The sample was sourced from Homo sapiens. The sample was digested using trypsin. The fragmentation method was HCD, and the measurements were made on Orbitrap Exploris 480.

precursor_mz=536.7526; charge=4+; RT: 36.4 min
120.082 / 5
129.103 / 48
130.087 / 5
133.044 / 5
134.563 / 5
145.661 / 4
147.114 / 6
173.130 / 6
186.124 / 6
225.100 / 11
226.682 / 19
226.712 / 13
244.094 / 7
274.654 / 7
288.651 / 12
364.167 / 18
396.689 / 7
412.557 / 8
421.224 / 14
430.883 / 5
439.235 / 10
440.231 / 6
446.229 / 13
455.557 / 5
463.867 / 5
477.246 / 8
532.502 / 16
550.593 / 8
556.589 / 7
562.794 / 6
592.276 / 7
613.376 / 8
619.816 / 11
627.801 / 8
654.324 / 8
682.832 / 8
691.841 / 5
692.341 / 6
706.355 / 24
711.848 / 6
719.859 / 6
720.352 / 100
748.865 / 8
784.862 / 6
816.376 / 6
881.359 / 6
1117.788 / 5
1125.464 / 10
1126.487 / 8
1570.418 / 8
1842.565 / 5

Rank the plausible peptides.
HSITHSEVKPFEC(cam)DIC(cam)GK (99%)

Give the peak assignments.
120.082,F immonium
129.103,y(1)-H2O
130.087,y(1)-NH3
133.044,C(cam) immonium
147.114,y(1)
186.124,y(2)-H2O
225.100,b(2)
288.651,b(5)^2
364.167,y(3)
396.689,b(7)^2
421.224,b(4)-H2O
439.235,b(4)
446.229,b(8)^2
477.246,y(4)
532.502,prec-NH3^4
556.589,b(14)^3
592.276,y(5)
784.862,y(13)^2
881.359,y(7)
1125.464,y(9)

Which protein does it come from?
Zinc finger protein 581 (ZNF581, Q9P0T4), residues 105 to 122.

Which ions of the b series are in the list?
b2, b4, b5, b7, b8 and b14.

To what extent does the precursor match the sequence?
Against the calculated m/z of 536.7529, the error is -0.6 ppm.

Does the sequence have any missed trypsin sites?
No.